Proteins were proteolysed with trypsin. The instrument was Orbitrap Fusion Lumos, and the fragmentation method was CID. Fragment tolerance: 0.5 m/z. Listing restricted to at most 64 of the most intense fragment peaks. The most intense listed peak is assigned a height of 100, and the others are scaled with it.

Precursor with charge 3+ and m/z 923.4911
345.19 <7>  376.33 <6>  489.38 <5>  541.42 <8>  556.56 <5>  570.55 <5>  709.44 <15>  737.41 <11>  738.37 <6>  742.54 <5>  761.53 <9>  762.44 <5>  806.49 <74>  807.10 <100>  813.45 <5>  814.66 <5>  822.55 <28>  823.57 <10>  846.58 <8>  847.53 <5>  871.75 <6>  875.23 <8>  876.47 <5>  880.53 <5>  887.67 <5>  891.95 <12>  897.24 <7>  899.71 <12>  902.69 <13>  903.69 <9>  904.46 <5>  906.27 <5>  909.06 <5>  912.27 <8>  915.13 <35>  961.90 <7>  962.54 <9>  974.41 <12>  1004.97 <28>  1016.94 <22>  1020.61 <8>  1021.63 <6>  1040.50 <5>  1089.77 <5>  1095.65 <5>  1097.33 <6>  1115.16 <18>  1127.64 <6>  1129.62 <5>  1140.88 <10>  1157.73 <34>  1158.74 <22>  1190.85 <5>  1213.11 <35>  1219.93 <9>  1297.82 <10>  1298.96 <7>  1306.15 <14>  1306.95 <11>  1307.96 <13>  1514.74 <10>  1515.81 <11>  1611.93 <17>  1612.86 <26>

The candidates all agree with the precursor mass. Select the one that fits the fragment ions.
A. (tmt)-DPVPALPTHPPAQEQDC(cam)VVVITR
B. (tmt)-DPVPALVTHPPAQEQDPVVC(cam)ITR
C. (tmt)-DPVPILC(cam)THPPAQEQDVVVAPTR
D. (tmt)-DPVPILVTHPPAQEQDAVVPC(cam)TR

Candidate A: (tmt)-DPVPALPTHPPAQEQDC(cam)VVVITR.

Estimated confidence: secure
Assignments: 345.19 b1 | 541.42 b3 | 709.44 b5 or y12^2 | 806.49 y14^2 | 822.55 b6 | 823.57 b6+i | 846.58 y7 | 847.53 y7+i | 875.23 y15^2 | 961.90 b16^2 | 974.41 y17^2 | 1020.61 b8 | 1140.88 b19^2 | 1157.73 b9 | 1158.74 b9+i | 1190.85 b20^2 | 1213.11 y22^2 | 1297.82 b22^2 | 1514.74 y13 | 1515.81 y13+i | 1611.93 y14